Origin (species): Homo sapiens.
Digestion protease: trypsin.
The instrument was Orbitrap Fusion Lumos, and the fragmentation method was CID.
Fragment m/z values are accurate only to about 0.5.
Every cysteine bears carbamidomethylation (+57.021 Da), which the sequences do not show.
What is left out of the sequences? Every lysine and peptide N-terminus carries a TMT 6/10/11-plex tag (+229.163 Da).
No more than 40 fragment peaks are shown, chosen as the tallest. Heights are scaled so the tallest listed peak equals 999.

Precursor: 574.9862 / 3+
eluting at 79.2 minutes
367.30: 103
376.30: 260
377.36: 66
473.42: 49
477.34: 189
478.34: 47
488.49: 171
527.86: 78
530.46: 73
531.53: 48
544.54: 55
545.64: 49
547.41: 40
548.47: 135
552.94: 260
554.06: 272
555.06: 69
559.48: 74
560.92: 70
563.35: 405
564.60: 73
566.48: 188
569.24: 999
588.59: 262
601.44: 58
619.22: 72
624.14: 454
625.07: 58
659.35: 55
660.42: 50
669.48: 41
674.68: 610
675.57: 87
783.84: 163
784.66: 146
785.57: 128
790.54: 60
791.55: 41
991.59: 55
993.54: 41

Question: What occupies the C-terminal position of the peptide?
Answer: K (lysine).

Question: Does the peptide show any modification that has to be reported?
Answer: Modifications to report: none.

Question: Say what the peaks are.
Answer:
y1	376.30
y2	477.34
y3	548.47
b5	659.35
b6	790.54
b8 2+	488.49
b9 2+	552.94
b10 2+	588.59
b11 2+	624.14
b12 2+	674.68
y3-H2O	530.46
y4-H2O	601.44
prec-H2O 3+	569.24
y1 isotope	377.36
y2 isotope	478.34

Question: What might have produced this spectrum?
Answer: STAGIMNAEAATK
Estimated confidence: secure, 99%

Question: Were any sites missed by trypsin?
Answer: None present.

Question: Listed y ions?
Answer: y1, y2 and y3.